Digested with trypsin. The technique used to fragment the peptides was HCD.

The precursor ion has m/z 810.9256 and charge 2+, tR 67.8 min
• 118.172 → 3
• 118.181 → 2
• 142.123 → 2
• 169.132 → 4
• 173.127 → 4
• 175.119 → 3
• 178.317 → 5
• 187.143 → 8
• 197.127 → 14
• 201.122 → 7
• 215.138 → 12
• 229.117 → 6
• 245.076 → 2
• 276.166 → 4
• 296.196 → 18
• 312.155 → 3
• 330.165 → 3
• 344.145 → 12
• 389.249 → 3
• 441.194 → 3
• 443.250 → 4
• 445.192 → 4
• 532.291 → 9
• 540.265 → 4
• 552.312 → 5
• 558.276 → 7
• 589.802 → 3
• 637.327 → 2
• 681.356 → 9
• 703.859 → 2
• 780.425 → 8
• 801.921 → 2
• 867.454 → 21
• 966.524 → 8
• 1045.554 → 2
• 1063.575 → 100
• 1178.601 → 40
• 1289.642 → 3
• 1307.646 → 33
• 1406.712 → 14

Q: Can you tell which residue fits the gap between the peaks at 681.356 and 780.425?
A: A residue mass of 99.068, that of valine (V), matches the observed gap of 99.069.

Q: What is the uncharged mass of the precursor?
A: 1619.837 Da, calculated as (m/z − 1.00728) × 2.

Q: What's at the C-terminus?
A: R = arginine.

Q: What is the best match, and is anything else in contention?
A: LTVEDPVSVEYITR (confidence 99%)

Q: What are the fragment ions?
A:
175.119 y1 +R
276.166 y2 +T
389.249 y3 +I
552.312 y4 +Y
681.356 y5 +E
780.425 y6 +V
867.454 y7 +S
966.524 y8 +V
1063.575 y9 +P
532.291 y9++
1178.601 y10 +D
589.802 y10++
1307.646 y11 +E
1406.712 y12 +V
703.859 y12++
215.138 b2 +LT
443.250 b4 +VE
558.276 b5 +D
1289.642 y11-H2O
197.127 b2-H2O
296.196 b3-H2O
540.265 b5-H2O
187.143 a2
801.921 prec-H2O++
173.127 int. TV-CO
201.122 int. TV
229.117 int. VE
245.076 int. ED
312.155 int. DPV
330.165 int. TVE
344.145 int. VED
441.194 int. VEDP
445.192 int. TVED

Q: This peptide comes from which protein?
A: 20S proteasome subunit alpha 4 (Rt10032_c17g5890, A0A511KNB1, Rhodotorula toruloides), residues 97 to 110 (other genes whose proteins hold it: 2).